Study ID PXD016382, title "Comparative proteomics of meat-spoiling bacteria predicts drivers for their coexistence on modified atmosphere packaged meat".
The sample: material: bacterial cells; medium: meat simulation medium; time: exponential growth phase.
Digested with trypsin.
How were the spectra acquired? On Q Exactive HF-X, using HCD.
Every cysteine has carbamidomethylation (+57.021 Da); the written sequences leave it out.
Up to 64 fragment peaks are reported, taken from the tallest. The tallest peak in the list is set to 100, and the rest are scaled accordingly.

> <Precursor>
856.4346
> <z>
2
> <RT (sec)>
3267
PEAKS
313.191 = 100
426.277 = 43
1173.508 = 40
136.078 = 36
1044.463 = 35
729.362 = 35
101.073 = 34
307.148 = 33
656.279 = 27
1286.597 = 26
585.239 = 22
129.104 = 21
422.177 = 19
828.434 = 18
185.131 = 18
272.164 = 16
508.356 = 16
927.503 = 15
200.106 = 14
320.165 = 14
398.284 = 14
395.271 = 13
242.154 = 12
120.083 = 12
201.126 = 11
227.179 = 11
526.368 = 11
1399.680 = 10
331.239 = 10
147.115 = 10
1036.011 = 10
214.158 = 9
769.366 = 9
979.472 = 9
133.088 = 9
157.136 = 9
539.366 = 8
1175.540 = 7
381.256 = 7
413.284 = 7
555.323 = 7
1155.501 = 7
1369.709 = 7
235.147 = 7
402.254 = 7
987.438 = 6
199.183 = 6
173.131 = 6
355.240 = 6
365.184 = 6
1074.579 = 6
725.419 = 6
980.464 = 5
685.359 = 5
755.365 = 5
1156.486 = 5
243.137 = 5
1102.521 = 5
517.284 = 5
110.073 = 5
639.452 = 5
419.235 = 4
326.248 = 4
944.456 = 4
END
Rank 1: IAQLIEGMSIAYDCK
P(correct): 99%
Modifications: only the fixed ones | Chemical formula: C74H122N18O24S2 | Error: +13.2 ppm | Matched intensity: 69% | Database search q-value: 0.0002 | Neutral mass: 1710.855 Da | Residues the ladder does not order: I1-A2, M8-S9
Fragment ions:
101.07 → Q immonium
129.10 → y1-H2O
136.08 → Y immonium
147.12 → y1
157.14 → a2
173.13 → internal SI-CO
185.13 → b2
199.18 → internal LI-CO
200.11 → internal AQ
201.13 → internal SI
214.16 → internal QL-CO
227.18 → internal LI
242.15 → internal QL
243.14 → internal IE
272.16 → internal SIA
307.15 → y2
313.19 → b3
355.24 → internal QLI
398.28 → a4
422.18 → y3
426.28 → b4
539.37 → b5
585.24 → y4
656.28 → y5
755.37 → y13-H2O(2+)
769.37 → y6
987.44 → y8
1044.46 → y9
1155.50 → y10-H2O
1156.49 → y10-NH3
1173.51 → y10
1286.60 → y11
1399.68 → y12